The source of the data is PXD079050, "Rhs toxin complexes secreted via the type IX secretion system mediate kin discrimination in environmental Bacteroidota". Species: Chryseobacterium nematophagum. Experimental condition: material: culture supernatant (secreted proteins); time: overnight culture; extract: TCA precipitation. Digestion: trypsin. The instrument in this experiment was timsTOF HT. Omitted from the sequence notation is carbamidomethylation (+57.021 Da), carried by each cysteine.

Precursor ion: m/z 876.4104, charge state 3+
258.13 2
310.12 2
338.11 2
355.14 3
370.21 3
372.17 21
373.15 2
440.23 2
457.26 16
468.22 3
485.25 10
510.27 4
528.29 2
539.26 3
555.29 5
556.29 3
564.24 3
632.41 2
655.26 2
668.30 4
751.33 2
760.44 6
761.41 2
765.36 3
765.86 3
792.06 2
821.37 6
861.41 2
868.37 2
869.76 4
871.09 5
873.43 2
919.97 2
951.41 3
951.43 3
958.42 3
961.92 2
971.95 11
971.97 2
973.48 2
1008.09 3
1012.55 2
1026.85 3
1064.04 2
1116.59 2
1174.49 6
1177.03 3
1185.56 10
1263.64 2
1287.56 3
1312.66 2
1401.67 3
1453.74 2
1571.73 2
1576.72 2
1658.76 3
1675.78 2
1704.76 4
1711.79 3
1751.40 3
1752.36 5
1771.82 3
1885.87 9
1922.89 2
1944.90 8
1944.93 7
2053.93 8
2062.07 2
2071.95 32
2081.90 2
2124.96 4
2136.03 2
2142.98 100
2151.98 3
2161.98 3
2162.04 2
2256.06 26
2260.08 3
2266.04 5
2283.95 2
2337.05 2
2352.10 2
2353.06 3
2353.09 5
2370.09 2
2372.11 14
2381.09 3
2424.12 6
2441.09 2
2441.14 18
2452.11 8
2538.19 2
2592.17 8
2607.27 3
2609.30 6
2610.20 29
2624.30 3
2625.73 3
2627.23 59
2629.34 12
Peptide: WANIAEGNLEEILTDHAWCEQK
How sure: near certain
Modified residues: only the fixed ones
Chemical formula: C115H171N31O38S
Calculated mass: 2626.2122 Da
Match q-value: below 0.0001
Neutral mass: 2626.209 Da
Residues whose order the peaks leave open: E11-L13, T14-D15, A17-W18, C19-E20, Q21-K22
Peak annotations: 2142.98 [y18]; 2627.23 [precursor]; 2071.95 [y17]; 2256.06 [y19]; 372.17 [b3]; 2441.14 [y21]; 457.26 [a4]; 971.95 [y16(2+)]; 485.25 [b4]; 1185.56 [y20(2+)]; 1885.87 [y15]; 2053.93 [y17-H2O]; 2424.12 [y21-NH3]; 1174.49 [y9]; 821.37 [y6]; 2353.09 [y20-NH3]; 2124.96 [y18-H2O]; 668.30 [b6-NH3]; 1658.76 [y13]; 556.29 [b5]; 539.26 [b5-NH3]; 564.24 [y4]; 468.22 [b4-NH3]; 2353.06 [b20]; 1177.03 [b20(2+)]; 355.14 [b3-NH3]; 958.42 [y7]; 765.86 [y12(2+) iso1]; 765.36 [y12(2+)]; 1771.82 [y14]; 2370.09 [y20]; 2352.10 [y20-H2O]; 1453.74 [b13]; 258.13 [b2]